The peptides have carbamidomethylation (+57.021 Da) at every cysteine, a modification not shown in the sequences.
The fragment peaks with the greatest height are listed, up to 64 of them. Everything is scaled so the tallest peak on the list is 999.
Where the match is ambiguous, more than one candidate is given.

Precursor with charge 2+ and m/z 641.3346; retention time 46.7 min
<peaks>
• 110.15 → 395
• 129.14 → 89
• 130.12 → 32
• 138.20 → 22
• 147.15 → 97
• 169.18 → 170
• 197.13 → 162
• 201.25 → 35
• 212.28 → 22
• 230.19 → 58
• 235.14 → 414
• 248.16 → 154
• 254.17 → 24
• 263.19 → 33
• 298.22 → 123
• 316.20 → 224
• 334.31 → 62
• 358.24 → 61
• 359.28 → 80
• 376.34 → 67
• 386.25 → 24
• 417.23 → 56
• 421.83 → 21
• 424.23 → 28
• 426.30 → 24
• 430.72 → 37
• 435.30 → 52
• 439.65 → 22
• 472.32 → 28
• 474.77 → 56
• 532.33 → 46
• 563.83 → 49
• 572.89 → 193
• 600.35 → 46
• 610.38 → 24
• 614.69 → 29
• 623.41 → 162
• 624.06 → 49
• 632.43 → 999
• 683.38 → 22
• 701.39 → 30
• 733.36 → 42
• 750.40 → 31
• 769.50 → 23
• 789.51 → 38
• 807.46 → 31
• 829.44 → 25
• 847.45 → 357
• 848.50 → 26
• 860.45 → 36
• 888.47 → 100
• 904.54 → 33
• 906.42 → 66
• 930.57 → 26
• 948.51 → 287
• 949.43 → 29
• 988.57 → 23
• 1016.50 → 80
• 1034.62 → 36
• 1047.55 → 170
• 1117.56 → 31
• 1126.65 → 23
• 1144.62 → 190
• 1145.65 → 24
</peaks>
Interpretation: HPVTPW[Dioxidation]GVQTK
Est. probability: 85%
Monoisotopic mass: 1280.6513 Da; Bonds covered: 8 of 10
Identified fragments:
129.14 → y1-18
147.15 → y1
230.19 → y2-18
235.14 → b2
248.16 → y2
316.20 → b3-18
334.31 → b3
358.24 → y3-18
359.28 → y3-17
417.23 → b4-18
424.23 → y7^2+
435.30 → b4
474.77 → y8^2+
572.89 → y10^2+
632.43 → precursor-18^2+
789.51 → b7-18
807.46 → b7
829.44 → y7-18
847.45 → y7
848.50 → y7 M+1
888.47 → b8-18
906.42 → b8
930.57 → y8-18
948.51 → y8
949.43 → y8 M+1
1016.50 → b9-18
1034.62 → b9
1047.55 → y9
1117.56 → b10-18
1126.65 → y10-18
1144.62 → y10
1145.65 → y10 M+1

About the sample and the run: The sample was obtained from Salmonella phage SPN3US. Sample conditions: material: cells; medium: M9CA medium with glucose. Proteolysis was carried out with trypsin. Instrument of acquisition: Orbitrap Fusion Lumos. Fragment tolerance: 0.5 m/z.